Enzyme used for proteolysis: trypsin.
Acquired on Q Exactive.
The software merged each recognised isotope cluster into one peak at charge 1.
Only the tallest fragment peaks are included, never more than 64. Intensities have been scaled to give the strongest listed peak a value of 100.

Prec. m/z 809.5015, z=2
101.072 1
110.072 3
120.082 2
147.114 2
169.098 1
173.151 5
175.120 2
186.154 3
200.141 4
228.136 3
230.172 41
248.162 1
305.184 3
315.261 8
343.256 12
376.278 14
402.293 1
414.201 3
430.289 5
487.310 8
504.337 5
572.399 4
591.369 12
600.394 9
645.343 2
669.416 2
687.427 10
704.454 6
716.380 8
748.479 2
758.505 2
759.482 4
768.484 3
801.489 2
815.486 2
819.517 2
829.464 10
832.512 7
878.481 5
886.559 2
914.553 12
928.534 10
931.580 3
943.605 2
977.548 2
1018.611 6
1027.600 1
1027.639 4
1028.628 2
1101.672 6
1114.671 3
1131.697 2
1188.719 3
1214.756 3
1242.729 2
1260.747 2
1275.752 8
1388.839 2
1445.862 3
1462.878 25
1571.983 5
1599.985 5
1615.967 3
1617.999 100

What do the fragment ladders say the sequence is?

Precursor m/z 809.5015 at 2+ works out to 1616.988 Da neutral mass.

Reading the y ions from the C-terminus, with water plus a proton (19.018) as the start:
y1 376.278: +357.260 = K(+229.16)
y2 504.337: +128.059 = Q
y3 591.369: +87.032 = S
y4 704.454: +113.085 = L/I
y5 832.512: +128.058 = Q
y6 931.580: +99.068 = V
y7 1018.611: +87.031 = S
y8 1131.697: +113.086 = L/I
y9 1188.719: +57.022 = G
y10 1275.752: +87.033 = S
Going from the last y ion to the whole peptide (MH+): 342.24 = L/I with the terminal +229.16

We read the b series from the N-terminus, starting from a proton (1.007):
b1 343.256: +342.249 = L/I with the terminal +229.16
b2 430.289: +87.033 = S
b3 487.310: +57.021 = G
b4 600.394: +113.084 = L/I
b5 687.427: +87.033 = S
b7 914.553: +227.126 = a mass that would fit A + R, or L/I + N, or Q + V
b8 1027.639: +113.086 = L/I
b9 1114.671: +87.032 = S
b10 1242.729: +128.058 = Q
Going from the last b ion to the whole peptide (MH+ minus water): 357.26 = K(+229.16)

The matched peptide is (tmt)-LSGLSVQISQK(tmt), calculated mass 1616.987 Da. The steps do not tell L from I, so the letters chosen there are not shown by the ladders.

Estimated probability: 99%
Interpreted peaks:
1617.999,parent
230.172,whole tag
376.278,y1
591.369,y3
914.553,b7
343.256,b1
687.427,b5
600.394,b4
315.261,a1
1275.752,y10
487.310,b3
832.512,y5
1018.611,y7
704.454,y4
430.289,b2
504.337,y2
572.399,a4
1027.639,b8
931.580,y6
1188.719,y9
1114.671,b9
768.484,b6-H2O
669.416,b5-H2O
886.559,a7
1131.697,y8
1242.729,b10
815.486,y5-NH3
101.072,immonium Q
402.293,a2